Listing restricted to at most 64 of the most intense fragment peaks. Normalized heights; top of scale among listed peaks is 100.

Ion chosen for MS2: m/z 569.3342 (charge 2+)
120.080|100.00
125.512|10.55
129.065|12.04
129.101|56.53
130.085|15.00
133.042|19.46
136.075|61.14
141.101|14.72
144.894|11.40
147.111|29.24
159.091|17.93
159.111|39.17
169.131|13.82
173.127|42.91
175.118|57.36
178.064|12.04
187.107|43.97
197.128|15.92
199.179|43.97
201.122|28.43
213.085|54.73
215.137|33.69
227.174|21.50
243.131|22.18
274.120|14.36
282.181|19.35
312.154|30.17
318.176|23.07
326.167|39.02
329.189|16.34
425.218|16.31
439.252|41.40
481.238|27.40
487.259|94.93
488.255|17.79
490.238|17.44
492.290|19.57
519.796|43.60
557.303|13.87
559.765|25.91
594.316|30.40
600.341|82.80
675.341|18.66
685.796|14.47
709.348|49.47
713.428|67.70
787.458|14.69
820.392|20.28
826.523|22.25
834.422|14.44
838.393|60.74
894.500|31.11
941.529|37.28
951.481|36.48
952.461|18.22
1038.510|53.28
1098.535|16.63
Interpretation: VPDILIGTPGR (secure, 99%)
Monoisotopic mass: 1136.6554 Da
Intensity explained: 31%
Neutral mass: 1136.654 Da
Order not shown by the fragments: G7-T8, P9-G10
Annotated peaks:
175.118 y(1) +R
329.189 y(3) +PG
487.259 y(5) +GT
600.341 y(6) +I
713.428 y(7) +L
826.523 y(8) +I
941.529 y(9) +D
519.796 y(10) 2+ +P
197.128 b(2) +VP
312.154 b(3) +D
169.131 a(2)
326.167 internal-PDI
439.252 internal-PDIL

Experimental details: Digested with trypsin. Which instrument and fragmentation? Orbitrap Exploris 480 and HCD.